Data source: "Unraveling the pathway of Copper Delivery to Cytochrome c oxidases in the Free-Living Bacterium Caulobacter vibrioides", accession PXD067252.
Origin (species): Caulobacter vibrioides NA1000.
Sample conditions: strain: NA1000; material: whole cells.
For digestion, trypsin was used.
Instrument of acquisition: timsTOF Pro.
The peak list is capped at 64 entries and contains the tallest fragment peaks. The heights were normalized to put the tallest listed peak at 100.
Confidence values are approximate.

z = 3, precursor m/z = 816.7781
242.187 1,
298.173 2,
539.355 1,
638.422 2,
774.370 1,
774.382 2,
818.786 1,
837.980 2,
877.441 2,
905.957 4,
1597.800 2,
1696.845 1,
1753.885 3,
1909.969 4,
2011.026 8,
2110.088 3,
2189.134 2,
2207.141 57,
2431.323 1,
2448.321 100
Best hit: LKPVTVGGVSVTNATLHNGDEIAR - 0.90
Monoisotopic mass: 2447.3132 Da | Explained intensity: 97% | Backbone bonds with an ion: 9 of 23 | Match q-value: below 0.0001 | Source protein: DNA ligase (ligA, B8H5Y7) | Protein positions: 355-378 | Residues the ladder does not order: L1-K2, S10-H17, N18-R24
Assignments:
  774.370 y7
  1597.800 y15
  1696.845 y16
  1753.885 y17
  877.441 y17^2
  905.957 y18^2
  1909.969 y19
  2011.026 y20
  2110.088 y21
  2207.141 y22
  242.187 b2
  539.355 b5
  638.422 b6
  837.980 b17^2
  2189.134 y22-H2O
  2448.321 precursor